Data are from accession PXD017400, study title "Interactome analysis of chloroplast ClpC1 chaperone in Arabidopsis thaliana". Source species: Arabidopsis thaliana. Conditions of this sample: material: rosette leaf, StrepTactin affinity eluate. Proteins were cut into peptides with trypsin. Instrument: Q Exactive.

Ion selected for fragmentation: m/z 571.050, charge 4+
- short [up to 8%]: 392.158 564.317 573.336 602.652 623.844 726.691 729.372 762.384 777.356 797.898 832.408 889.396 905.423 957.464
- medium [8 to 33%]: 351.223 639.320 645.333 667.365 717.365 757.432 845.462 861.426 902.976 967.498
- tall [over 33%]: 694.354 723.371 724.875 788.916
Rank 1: LSFEDIKDSTSIEDKELRR, 99%
Modifications: none
Chemical formula: C97H161N27O36
Matched intensity: 77%
Bond coverage: 11 of 18
Measured neutral mass: 2280.171 Da
Peaks accounted for: 351.223 (y5++); 564.317 (y9-H2O++); 573.336 (y4); 623.844 (y10++); 645.333 (y16+++); 667.365 (y11++); 694.354 (y17+++); 723.371 (y18+++); 724.875 (y12++); 788.916 (y13++); 845.462 (y14++); 902.976 (y15++); 967.498 (y16++)